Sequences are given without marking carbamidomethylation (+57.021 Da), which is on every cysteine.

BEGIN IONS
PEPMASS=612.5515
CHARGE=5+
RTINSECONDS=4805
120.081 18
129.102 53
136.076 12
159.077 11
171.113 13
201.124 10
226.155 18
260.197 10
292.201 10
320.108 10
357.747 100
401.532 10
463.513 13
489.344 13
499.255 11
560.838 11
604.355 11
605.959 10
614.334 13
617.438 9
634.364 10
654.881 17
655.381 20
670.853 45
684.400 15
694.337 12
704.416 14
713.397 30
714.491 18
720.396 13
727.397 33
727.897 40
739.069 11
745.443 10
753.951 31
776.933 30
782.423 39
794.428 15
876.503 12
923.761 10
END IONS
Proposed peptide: DAPKGIPERYVNLVVVTSKYDPKTKKL
Match confidence: 90%
Chemical formula: C140H232N36O40; Monoisotopic mass: 3057.7227 Da; Error: -0.5 ppm; Matched intensity: 65%; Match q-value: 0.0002; Source protein: Protein 4.1 homolog isoform X1 (LOC113494423, A0A7E5VJS5); Order taken from the database: D1-N12, K19-D21, T24-K25, K26-L27
What each peak is: y2 +KL 260.197 | y4 +TK 489.344 | y5 +K 617.438 | y6 +P 714.491 | y6(2+) 357.747 | y9(2+) +KYD 560.838 | y10(2+) +S 604.355 | y11(2+) +T 654.881 | y12(2+) +V 704.416 | y13(2+) +V 753.951 | b12(2+) 670.853 | b13(2+) +L 727.397 | b14(2+) +V 776.933 | b21(3+) 782.423 | y13-17(2+) 745.443 | a2 159.077 | internal GI 171.113 | internal VT 201.124 | internal PK 226.155 | immonium Y 136.076 | y11(2+) 13C 655.381 | b13(2+) 13C 727.897

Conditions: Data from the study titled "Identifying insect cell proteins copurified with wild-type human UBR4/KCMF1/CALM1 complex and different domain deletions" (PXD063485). Derived from Trichoplusia ni. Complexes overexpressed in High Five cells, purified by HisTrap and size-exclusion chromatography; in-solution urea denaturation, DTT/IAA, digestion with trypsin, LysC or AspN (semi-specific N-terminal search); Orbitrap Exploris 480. Experimental condition: strain: High Five cells; material: purified recombinant human UBR4/KCMF1/CALM1 complex with copurified insect proteins; extract: HisTrap affinity and size-exclusion purification. Proteins were proteolysed with Asp-N. Precursors were fragmented using HCD; instrument: Orbitrap Exploris 480.